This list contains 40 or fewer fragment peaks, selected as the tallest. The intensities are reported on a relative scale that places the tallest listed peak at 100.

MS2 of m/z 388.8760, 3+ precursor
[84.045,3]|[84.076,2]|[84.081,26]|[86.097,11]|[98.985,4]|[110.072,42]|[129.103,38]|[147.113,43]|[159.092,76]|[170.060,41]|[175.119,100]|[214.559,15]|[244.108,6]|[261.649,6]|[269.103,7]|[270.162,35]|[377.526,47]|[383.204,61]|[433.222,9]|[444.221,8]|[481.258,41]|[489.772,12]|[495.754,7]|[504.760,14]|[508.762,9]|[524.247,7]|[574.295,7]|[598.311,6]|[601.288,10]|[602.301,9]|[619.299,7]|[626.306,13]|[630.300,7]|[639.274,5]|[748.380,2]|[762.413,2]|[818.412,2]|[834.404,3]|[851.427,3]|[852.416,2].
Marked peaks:
84.045	imm(E-H2O)
110.072	imm(H)
159.092	imm(W)
175.119	y1
244.108	b2
261.649	y4-NH3(2+)
270.162	y4(2+)
383.204	y6(2+)
481.258	y8-NH3(2+)
489.772	y8(2+)
495.754	b8(2+)
598.311	a5
626.306	b5
748.380	y6-NH3
834.404	b7
Candidates:
- WGRPEAHRR, probability 0.99
Mods: none
Molecular formula: C50H77N21O12
Precursor error: +0.1 ppm
Matched intensity: 55%
Bonds covered: 6 of 8
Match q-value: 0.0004
Stretches of unproven order: P4-E5, A6-H7

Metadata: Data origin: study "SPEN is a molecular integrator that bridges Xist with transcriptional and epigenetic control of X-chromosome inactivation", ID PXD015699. The sample was taken from Mus musculus. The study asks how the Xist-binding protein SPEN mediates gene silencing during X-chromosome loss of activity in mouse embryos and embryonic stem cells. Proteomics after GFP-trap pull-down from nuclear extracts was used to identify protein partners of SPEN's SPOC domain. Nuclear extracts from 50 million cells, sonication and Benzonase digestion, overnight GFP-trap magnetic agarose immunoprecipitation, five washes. Sample conditions: material: nuclear extract; extract: GFP-trap immunoprecipitate. Proteolysis was carried out with trypsin. The measurements used Q Exactive HF-X as the mass spectrometer and HCD for fragmentation.